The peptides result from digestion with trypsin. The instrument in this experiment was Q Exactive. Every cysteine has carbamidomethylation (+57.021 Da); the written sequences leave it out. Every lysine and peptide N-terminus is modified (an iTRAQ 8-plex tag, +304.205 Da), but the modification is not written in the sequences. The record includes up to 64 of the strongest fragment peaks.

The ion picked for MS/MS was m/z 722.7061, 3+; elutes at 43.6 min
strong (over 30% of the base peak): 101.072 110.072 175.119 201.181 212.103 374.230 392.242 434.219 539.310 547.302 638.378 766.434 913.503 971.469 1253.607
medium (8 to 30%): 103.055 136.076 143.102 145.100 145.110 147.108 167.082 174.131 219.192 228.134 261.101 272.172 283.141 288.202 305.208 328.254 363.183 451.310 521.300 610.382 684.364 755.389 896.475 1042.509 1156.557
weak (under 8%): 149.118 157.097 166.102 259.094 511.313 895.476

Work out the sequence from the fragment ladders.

Precursor record: m/z 722.7061 | charge 3+ | neutral mass 2165.096 Da.

Reading the y ions from the C-terminus, with water plus a proton (19.018) as the start:
y1 175.119: +156.101 = R
y3 363.183: +188.064 = tentatively G + M, or S + T, order unknown
y4 434.219: +71.036 = A
y5 547.302: +113.083 = L/I
y6 684.364: +137.062 = H
y7 755.389: +71.025 = A
y9 971.469: +216.080 = tentatively D + T, or E + S, order unknown
y10 1042.509: +71.040 = A
y11 1156.557: +114.048 = N
y12 1253.607: +97.050 = P
MH+ - last y ion: 912.50 = an unread stretch

Stepping through the b ions from the N-terminus, beginning from a proton (1.007):
b1 392.242: +391.235 = S with the terminal +304.21
b2 539.310: +147.068 = F
b3 638.378: +99.068 = V
b4 766.434: +128.056 = Q
b5 913.503: +147.069 = F

Reading, N- to C-terminus: SFVQFPNA<216.080>AHLA<188.064>R (unresolved stretches are given as masses). L = Leu or Ile.

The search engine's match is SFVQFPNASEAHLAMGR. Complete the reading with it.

SE accounts for the 216.080 gap (calc. 216.075).
MG accounts for the 188.064 gap (calc. 188.062).
Total: 2165.099 Da calculated, 2165.096 Da from the precursor.

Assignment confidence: almost certain, 99%
Peak labels: imm Q = 101.072; imm H = 110.072; y1 = 175.119; PN internal = 212.103; VQ internal = 228.134; PNA internal = 283.141; y3 = 363.183; b1 = 392.242; y4 = 434.219; a2 = 511.313; b2-H2O = 521.300; b2 = 539.310; y5 = 547.302; a3 = 610.382; b3 = 638.378; y6 = 684.364; y7 = 755.389; b4 = 766.434; b5-NH3 = 896.475; b5 = 913.503; y9 = 971.469; y10 = 1042.509; y11 = 1156.557; y12 = 1253.607